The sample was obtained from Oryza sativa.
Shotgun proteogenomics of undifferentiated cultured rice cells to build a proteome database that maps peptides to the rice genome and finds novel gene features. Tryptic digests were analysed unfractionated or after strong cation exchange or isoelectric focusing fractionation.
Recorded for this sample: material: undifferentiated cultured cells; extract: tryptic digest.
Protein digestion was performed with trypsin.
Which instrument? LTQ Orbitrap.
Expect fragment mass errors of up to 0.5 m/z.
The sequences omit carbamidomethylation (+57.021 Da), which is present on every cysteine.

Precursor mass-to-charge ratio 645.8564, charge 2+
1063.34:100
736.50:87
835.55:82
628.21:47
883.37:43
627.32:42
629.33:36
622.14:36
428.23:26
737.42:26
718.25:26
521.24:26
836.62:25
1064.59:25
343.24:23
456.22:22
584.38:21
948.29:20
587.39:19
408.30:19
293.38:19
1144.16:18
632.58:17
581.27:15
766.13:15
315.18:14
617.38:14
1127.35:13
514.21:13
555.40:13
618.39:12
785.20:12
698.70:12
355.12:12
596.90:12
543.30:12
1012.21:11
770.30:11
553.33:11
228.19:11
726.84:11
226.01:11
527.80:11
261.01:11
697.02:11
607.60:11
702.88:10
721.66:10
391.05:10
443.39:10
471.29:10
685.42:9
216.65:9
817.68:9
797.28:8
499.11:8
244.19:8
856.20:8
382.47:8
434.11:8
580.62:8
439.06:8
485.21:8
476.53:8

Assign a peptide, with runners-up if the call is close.
VQDIVSQIFNK
ID confidence: high
Other candidates: -

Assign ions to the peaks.
* 228.19 = b2
* 261.01 = y2
* 315.18 = a3
* 343.24 = b3
* 408.30 = y3
* 428.23 = a4
* 439.06 = b4-NH3
* 456.22 = b4
* 521.24 = y4
* 555.40 = b5
* 736.50 = y6
* 737.42 = y6 isotope
* 770.30 = b7
* 835.55 = y7
* 836.62 = y7 isotope
* 883.37 = b8
* 1063.34 = y9

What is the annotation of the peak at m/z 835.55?
The signal at m/z 835.55 corresponds to y7, namely the last 7 residues (VSQIFNK), charge 1+.

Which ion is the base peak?
Identity of m/z 1063.34: y9 - the last 9 residues (DIVSQIFNK), charge 1+.

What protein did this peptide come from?
Os09g0491772 protein (Os09g0491772, A0A0P0XPB1), residues 396 to 406.

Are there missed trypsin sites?
Count: 0.